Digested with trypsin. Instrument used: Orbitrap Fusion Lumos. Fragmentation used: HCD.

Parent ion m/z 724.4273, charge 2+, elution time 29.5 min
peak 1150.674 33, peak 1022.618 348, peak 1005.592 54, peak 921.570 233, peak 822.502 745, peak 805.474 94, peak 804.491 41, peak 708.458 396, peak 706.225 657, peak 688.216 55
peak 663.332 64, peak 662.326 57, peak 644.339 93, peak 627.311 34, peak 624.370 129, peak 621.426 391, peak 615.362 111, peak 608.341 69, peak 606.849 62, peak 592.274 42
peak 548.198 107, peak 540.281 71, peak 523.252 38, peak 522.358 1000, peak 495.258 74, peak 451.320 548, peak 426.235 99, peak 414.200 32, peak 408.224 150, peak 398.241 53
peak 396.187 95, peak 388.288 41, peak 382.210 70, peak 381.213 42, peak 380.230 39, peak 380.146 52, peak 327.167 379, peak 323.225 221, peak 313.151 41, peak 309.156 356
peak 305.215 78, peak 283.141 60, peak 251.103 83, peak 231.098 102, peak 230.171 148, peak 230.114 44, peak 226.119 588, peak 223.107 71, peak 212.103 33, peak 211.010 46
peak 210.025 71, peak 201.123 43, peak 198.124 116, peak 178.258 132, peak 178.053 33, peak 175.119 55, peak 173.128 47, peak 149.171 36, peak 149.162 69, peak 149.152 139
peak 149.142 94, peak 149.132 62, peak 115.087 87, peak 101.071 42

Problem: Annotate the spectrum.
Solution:
- y2, 522.358
- y5, 822.502
- PQ internal, 226.119
- y1, 451.320
- y4, 708.458
- y3, 621.426
- PQT internal, 327.167
- PQT-H2O internal, 309.156
- y7, 1022.618
- y6, 921.570
- b4-H2O, 408.224
- y9++, 624.370
- PQ-CO internal, 198.124
- y9-H2O++, 615.362
- b4, 426.235
- y5-NH3, 805.474
- intact tag, 305.215
- PQTVN internal, 540.281
- b6-H2O, 608.341
- y7-NH3, 1005.592
- a4, 398.241
- a2, 173.128
- QT internal, 230.114
- b2, 201.123
- Imm-Q, 101.071
- SPQ internal, 313.151
- y5-H2O, 804.491
- PQTVNS internal, 627.311
- QT-H2O internal, 212.103
- y8, 1150.674
- SPQT internal, 414.200

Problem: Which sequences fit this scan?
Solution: LSPQTVNSVAK(tmtpro)
Chance of being right: 0.99

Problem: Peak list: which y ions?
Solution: y1, y2, y3, y4, y5, y6, y7, y8 and y9.

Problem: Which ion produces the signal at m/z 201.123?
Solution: Ion b2 is the peak at m/z 201.123: the first 2 residues (LS), charge 1+.